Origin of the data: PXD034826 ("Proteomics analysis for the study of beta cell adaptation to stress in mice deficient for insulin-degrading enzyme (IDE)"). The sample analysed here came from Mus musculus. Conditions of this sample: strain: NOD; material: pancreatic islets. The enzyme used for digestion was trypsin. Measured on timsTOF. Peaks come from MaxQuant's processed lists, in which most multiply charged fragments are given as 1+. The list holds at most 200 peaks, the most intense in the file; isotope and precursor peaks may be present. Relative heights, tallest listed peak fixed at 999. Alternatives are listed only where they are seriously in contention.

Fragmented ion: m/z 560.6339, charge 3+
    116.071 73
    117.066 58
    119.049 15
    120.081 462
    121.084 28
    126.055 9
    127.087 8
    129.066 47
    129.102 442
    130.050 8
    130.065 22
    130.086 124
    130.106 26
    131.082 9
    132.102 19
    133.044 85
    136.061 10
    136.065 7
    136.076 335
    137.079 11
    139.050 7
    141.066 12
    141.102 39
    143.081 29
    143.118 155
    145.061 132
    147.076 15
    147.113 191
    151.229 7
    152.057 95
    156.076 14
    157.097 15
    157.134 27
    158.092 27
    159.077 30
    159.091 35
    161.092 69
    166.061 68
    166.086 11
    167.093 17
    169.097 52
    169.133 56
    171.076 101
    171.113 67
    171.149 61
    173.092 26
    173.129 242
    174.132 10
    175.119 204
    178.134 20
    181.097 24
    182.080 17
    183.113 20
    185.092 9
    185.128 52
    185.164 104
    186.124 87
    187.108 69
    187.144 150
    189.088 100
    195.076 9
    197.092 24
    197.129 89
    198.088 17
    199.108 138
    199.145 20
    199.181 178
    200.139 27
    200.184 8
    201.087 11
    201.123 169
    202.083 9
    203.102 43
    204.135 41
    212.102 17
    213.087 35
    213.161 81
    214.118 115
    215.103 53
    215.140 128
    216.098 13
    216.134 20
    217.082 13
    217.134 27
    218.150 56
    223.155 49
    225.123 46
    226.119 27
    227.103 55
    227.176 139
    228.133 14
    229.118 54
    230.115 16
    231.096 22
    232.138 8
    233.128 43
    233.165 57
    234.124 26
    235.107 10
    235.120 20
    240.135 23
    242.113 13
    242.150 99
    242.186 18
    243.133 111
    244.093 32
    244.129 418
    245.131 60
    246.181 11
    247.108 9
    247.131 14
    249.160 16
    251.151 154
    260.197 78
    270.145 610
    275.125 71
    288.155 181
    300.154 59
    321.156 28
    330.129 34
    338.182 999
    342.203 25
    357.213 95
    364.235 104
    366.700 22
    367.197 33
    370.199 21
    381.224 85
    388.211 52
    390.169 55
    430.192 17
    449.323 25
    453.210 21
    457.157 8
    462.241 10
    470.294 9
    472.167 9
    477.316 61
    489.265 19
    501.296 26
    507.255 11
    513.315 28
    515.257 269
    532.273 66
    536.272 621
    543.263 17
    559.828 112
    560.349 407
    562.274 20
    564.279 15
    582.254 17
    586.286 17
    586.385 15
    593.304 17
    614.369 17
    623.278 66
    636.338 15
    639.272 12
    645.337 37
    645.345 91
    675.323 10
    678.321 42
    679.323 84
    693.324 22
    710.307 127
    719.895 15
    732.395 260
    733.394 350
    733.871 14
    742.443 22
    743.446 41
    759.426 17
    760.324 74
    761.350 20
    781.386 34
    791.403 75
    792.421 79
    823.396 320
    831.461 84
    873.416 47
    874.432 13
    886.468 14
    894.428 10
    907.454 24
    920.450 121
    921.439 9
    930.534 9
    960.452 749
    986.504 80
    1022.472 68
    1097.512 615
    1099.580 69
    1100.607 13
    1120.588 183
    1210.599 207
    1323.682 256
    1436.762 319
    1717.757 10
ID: SGVLIIHHLQEDYR - confident
Mods: none | Matched intensity: 32% | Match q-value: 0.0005 | Protein match: Glucose-6-phosphatase 2 (G6pc2, Q9Z186) | Species: Mus musculus
Peak annotations: a2 (117.066), Imm-Y (136.076), Imm-Y 13C (137.079), b2 (145.061), y1-NH3 (158.092), y1 (175.119), a3 (216.134), b3-H2O (226.119), b3 (244.129), b3 13C (245.131), y2-NH3 (321.156), y2 (338.182), b4 (357.213), internal IIH (364.235), internal IHH (388.211), y3 (453.210), b5 (470.294), internal LIIH (477.316), internal IIHH (501.296), y4 (582.254), y5 (710.307), y6 (823.396), y7 (960.452), y8 (1097.512), y9 (1210.599), y10 (1323.682), y11 (1436.762)